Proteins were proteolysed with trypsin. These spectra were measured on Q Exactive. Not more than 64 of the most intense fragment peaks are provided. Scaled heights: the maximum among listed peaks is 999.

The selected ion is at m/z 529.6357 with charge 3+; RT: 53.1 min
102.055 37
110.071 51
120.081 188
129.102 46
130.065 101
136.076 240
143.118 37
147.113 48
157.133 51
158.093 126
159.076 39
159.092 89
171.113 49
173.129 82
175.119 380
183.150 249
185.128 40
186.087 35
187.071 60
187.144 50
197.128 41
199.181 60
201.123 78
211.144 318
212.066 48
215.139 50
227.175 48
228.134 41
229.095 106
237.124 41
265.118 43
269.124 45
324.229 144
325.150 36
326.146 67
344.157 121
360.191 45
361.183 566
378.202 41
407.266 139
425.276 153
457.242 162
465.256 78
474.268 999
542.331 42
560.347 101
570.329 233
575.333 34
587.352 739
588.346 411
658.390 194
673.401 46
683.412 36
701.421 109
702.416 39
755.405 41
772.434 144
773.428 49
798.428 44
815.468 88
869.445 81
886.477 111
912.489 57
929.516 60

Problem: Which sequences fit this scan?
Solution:
#1 PLLTYINNALLGER, 99%

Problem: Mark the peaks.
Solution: y1 at 175.119, y3 at 361.183, y4 at 474.268, y5 at 587.352, y6 at 658.390, y7 at 772.434, y8 at 886.477, b2 at 211.144, b3 at 324.229, b4 at 425.276, b5 at 588.346, b6 at 701.421, b7 at 815.468, b8 at 929.516, y1-NH3 at 158.093, y3-NH3 at 344.157, y4-NH3 at 457.242, y7-NH3 at 755.405, y7-NH3++ at 378.202, y8-NH3 at 869.445, b4-H2O at 407.266, b5-H2O at 570.329, b6-H2O at 683.412, b8-NH3 at 912.489, a2 at 183.150, a5 at 560.347, LG-CO internal at 143.118, AL-CO internal at 157.133, GE-CO internal at 159.076, LG internal at 171.113, AL internal at 185.128, NA internal at 186.087, GE internal at 187.071, LT-CO internal at 187.144, LT-H2O internal at 197.128, LL-CO internal at 199.181, LT internal at 215.139, LL internal at 227.175, IN internal at 228.134, NN internal at 229.095, TY-CO internal at 237.124, TY internal at 265.118, imm(E) at 102.055, imm(Y) at 136.076

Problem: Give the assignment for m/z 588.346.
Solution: m/z 588.346 is identified as b5, representing the first 5 residues (PLLTY), charge 1+.

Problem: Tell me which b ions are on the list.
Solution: b2, b3, b4, b5, b6, b7 and b8.

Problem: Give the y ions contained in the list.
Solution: y1, y3, y4, y5, y6, y7 and y8.

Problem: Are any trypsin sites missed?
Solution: Count: 0.